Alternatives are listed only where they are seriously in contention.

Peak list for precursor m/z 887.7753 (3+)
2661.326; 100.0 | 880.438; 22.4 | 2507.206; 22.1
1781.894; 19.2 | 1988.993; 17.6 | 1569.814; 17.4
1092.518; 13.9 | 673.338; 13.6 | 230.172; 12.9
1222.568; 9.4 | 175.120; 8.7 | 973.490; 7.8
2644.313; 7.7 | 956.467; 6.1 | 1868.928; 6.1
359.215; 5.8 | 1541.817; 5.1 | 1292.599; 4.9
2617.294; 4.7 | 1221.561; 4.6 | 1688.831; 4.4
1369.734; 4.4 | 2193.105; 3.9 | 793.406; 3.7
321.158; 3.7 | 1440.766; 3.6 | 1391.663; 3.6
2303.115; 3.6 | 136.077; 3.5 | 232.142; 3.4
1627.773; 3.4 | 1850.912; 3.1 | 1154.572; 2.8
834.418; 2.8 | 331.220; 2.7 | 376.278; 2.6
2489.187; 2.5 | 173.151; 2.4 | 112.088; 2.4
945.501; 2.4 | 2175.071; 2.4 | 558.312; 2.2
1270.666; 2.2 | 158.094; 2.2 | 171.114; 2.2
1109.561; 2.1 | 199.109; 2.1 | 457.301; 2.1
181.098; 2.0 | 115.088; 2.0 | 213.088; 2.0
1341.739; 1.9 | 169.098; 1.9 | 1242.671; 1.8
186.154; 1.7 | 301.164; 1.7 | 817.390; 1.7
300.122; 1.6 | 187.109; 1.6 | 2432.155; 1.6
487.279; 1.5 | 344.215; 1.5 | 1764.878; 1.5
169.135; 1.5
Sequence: [TMT6plex]-EQADSGRPTVVAEPDSPVAGMYR (99%)
Mods: a TMT 6/10/11-plex tag on the N-terminus | Calculated monoisotopic mass: 2660.3067 Da | Cleavages seen: 14 of 22 | Stretches of unproven order: S5-G6, P8-V10, P14-D15, P17-G20, M21-Y22
Fragment ions: 112.088 (imm R-NH3) | 136.077 (imm Y) | 158.094 (y1-NH3) | 171.114 (int(VA)) | 175.120 (y1) | 181.098 (int(PT-H2O)) | 199.109 (int(PT)) | 213.088 (int(PD)) | 230.172 (whole tag) | 300.122 (int(PDS)) | 301.164 (int(SGR)) | 321.158 (y2-NH3) | 331.220 (a1) | 359.215 (b1) | 558.312 (b3) | 673.338 (b4) | 793.406 (y7) | 817.390 (b6) | 880.438 (y8) | 945.501 (a7) | 956.467 (b7-NH3) | 973.490 (b7) | 1092.518 (y10) | 1154.572 (b9-NH3) | 1221.561 (y11) | 1242.671 (a10) | 1270.666 (b10) | 1292.599 (y12) | 1341.739 (a11) | 1369.734 (b11) | 1391.663 (y13) | 1440.766 (b12) | 1541.817 (a13) | 1569.814 (b13) | 1688.831 (y16) | 1764.878 (b15-NH3) | 1781.894 (b15) | 1850.912 (b16-H2O) | 1868.928 (b16) | 1988.993 (y19) | 2175.071 (y21) | 2193.105 (b20) | 2303.115 (y22) | 2661.326 (prec)

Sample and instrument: The specimen is from Cupriavidus necator H16. Sample details: strain: H16; material: cells. Protease for the digest: trypsin. The mass spectrometer used for acquisition was Q Exactive. Fragment m/z values are singly charged equivalents where a charge could be assigned, and as recorded otherwise.